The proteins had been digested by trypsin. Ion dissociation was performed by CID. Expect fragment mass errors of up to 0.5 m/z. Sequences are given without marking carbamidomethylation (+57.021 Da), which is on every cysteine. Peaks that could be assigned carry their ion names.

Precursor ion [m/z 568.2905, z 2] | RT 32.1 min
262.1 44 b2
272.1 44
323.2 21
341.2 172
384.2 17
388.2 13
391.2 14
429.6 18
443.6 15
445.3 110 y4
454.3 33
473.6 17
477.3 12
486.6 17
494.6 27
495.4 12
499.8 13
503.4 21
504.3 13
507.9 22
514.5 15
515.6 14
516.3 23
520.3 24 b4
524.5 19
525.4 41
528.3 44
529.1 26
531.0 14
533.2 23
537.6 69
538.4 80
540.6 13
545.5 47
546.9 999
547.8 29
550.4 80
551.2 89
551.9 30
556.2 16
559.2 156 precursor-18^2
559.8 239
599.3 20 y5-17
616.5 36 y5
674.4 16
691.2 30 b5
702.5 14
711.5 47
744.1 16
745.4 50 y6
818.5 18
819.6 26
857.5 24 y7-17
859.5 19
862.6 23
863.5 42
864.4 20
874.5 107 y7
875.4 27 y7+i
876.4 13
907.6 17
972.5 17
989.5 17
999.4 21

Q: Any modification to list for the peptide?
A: Yes; carbamylation on K5.

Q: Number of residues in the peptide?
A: A total of 9 residues.

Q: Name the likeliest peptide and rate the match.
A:
  FNEEK(+43.01)GQLK (confidence 90%)